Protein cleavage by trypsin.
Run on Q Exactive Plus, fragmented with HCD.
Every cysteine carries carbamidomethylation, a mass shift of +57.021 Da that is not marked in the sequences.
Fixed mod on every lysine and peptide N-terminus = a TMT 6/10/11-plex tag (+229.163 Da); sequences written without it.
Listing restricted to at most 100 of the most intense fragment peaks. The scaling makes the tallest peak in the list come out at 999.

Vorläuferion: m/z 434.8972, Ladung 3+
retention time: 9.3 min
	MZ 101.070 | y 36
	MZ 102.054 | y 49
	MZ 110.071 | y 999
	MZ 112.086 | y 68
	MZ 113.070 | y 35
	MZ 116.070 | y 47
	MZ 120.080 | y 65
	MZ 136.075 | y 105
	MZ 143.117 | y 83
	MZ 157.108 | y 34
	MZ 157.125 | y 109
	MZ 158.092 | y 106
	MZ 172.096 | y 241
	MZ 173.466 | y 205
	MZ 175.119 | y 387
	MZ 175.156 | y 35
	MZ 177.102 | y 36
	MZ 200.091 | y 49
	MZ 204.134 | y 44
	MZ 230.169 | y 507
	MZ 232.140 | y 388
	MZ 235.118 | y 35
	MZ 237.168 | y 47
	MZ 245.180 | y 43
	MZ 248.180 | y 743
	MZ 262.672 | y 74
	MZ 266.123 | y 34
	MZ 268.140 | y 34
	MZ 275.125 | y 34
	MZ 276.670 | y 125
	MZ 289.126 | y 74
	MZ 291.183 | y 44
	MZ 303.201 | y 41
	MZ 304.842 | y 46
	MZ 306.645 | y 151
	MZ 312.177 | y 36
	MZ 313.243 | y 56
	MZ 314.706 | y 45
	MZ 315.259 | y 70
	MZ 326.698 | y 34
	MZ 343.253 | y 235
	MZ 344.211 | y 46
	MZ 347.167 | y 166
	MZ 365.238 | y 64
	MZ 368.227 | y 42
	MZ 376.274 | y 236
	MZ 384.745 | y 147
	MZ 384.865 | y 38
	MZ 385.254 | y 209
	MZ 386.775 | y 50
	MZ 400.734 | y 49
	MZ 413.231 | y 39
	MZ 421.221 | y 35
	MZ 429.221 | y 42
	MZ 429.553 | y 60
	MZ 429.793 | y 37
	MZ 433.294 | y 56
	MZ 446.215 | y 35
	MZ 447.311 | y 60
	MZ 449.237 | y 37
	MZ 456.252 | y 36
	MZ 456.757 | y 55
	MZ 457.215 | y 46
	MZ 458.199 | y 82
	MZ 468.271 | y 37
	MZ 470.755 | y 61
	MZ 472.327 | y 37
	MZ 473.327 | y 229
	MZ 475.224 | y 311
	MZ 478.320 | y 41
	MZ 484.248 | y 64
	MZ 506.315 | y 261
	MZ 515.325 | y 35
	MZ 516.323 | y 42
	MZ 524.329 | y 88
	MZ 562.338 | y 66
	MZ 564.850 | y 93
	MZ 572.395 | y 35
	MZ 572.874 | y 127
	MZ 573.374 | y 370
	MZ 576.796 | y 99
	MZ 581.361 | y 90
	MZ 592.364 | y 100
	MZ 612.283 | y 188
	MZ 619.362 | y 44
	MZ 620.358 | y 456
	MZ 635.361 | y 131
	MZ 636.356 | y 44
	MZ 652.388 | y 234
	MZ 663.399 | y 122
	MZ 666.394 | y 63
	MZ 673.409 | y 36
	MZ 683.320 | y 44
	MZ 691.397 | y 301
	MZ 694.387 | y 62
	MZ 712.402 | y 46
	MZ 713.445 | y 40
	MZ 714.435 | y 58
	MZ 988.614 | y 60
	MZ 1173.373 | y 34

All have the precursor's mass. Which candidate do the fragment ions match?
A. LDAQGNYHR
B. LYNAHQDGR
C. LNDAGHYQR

Candidate B. Ion matches (b and y): 3 for A, 11 for B and 2 for C.

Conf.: 99%
Assigned peaks:
Imm-H 110.071
cleaved tag 230.169
b3 620.358
y2 232.140
y1 175.119
y4 475.224
b4 691.397
b2 506.315
b1 343.253
y5 612.283
y3 347.167
y5^2+ 306.645
a4 663.399
y1-NH3 158.092
Imm-Y 136.075
a3 592.364
y4-NH3 458.199
a1 315.259
Imm-R-NH3 112.086
p-NH3^3+ isotope 429.553
y4-H2O 457.215
y6 683.320
p-NH3^3+ 429.221
a2 478.320
Imm-Q 101.070
y1-H2O 157.108